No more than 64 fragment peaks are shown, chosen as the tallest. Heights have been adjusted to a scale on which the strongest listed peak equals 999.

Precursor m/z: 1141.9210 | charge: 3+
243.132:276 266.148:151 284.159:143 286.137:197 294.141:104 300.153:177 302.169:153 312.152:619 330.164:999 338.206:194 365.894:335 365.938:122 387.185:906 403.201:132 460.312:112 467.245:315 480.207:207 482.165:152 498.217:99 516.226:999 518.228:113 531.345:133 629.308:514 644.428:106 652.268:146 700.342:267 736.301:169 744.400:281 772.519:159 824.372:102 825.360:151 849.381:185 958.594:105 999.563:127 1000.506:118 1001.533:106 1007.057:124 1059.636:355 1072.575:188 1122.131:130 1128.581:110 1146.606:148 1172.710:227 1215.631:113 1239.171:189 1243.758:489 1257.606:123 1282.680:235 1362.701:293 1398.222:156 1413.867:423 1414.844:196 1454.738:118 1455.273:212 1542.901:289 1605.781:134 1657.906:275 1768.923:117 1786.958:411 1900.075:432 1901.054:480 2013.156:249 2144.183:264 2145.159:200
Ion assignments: 243.132: internal EL | 286.137: internal VGE | 300.153: internal GEL | 302.169: a3+ | 312.152: b3-H2O+ | 330.164: b3+ | 387.185: b4+ | 460.312: y4+ | 482.165: internal AC(+57.02)SY | 498.217: b5-H2O+ | 516.226: b5+ | 531.345: y5+ | 629.308: b6+ | 644.428: y6+ | 700.342: b7+ | 772.519: y7+ | 958.594: y9+ | 1007.057: y19++ | 1059.636: y10+ | 1072.575: y20++ | 1122.131: y21++ | 1172.710: y11+ | 1239.171: y23++ | 1243.758: y12+ | 1282.680: y24++ | 1362.701: y25++ | 1398.222: y26++ | 1413.867: y14+ | 1454.738: y27++ | 1542.901: y15+ | 1657.906: y16+ | 1768.923: y17-H2O+ | 1786.958: y17+ | 1900.075: y18+ | 2013.156: y19+ | 2144.183: y20+
Candidate sequences:
1. (+42.01)-STVGELAC(+57.02)SYAVMILEDEGIAITADKIATLVK (99%)
Mods: acetylation on the N-terminus and carbamidomethylation on C8
Elemental formula: C150H251N35O51S2
Calculated monoisotopic mass: 3422.7565 Da
Mass error: -4.5 ppm
Share of listed intensity explained: 69%
Backbone bonds with an ion: 23 of 31
Order not shown by the fragments: S1-V3, Y10-A11, G19-I20, A24-D25, T29-K32

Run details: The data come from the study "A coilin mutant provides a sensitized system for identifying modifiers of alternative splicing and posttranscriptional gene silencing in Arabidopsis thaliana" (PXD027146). The biological material was derived from Arabidopsis thaliana. Sample conditions: strain: Col-0; material: seedlings; time: 2 weeks old. Enzyme: trypsin. Instrument: Q Exactive, HCD.